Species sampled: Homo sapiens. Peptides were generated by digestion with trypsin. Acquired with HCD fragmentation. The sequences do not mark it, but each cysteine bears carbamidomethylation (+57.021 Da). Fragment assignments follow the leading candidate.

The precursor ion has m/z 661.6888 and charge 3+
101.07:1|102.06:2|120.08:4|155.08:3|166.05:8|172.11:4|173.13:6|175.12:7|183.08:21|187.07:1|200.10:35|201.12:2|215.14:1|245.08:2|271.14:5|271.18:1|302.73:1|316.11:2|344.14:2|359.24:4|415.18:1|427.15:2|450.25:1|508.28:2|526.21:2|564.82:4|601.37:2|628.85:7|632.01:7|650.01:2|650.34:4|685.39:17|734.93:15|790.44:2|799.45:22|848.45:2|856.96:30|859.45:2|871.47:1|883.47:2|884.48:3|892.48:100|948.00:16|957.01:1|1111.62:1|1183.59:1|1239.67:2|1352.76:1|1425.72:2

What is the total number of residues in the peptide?
Length: 17 residues.

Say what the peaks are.
175.12 → y1 +R
359.24 → y3 +AL
601.37 → y5 +LE
859.45 → y7 +EE
508.28 → y8(2+) +R
564.82 → y9(2+) +L
628.85 → y10(2+) +Q
685.39 → y11(2+) +L
734.93 → y12(2+) +V
799.45 → y13(2+) +E
856.96 → y14(2+) +D
892.48 → y15(2+) +A
200.10 → b2 +AQ
271.14 → b3 +A
271.18 → y2-NH3
1239.67 → y10-NH3
1352.76 → y11-NH3
790.44 → y13-H2O(2+)
848.45 → y14-NH3(2+)
883.47 → y15-H2O(2+)
948.00 → y16-NH3(2+)
183.08 → b2-NH3
172.11 → a2
187.07 → internal-AD
245.08 → internal-DE
316.11 → internal-ADE
344.14 → internal-DEV
415.18 → internal-ADEV
101.07 → immonium Q
102.06 → immonium E

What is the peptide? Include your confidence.
AQADEVLQLREELEALR
Est. probability: 0.99
Competing matches: none

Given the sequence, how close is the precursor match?
The computed m/z is 661.6884; the error is therefore +0.7 ppm.

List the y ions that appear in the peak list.
y1, y3, y5, y7, y8, y9, y10, y11, y12, y13, y14 and y15.